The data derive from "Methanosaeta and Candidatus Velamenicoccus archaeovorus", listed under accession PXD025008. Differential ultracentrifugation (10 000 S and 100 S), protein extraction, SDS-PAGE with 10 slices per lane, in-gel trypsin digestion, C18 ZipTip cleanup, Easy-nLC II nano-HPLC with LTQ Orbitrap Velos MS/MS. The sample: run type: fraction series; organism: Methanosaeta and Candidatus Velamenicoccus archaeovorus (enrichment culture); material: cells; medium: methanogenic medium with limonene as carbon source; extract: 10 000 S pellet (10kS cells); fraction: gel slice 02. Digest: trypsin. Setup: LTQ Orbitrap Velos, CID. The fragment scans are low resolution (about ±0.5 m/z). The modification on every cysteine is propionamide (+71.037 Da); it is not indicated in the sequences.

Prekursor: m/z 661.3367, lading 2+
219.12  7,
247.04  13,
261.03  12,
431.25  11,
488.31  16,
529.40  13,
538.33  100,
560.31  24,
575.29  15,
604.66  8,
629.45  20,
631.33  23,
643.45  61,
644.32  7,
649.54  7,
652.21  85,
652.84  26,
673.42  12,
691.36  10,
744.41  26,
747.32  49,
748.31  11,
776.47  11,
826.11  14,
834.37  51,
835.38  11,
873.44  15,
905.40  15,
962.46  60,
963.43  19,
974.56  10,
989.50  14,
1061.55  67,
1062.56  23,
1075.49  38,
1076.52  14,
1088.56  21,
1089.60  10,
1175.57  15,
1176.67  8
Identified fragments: y7 at 747.32 | y8 +S at 834.37 | y9 +A at 905.40 | y10 +G at 962.46 | y11 +I at 1075.49 | y11++ at 538.33 | b2 +FV at 247.04 | b5 +IGA at 488.31 | b6 +S at 575.29 | b12 at 1175.57 | y11-H2O++ at 529.40 | a2 at 219.12 | prec-H2O++ at 652.21 | y7 M+1 at 748.31 | y8 M+1 at 835.38 | y10 M+1 at 963.43 | y11 M+1 at 1076.52 | b12 M+1 at 1176.67
First choice: FVIGASPASDTEK (very likely)
Modifications: none
Monoisotopic mass: 1320.6561 Da
Precursor mass error: +2.0 ppm
Explained intensity: 55%
Backbone bonds with an ion: 6 of 12
Order not fixed by the main ion series: F1-V2, P7-E12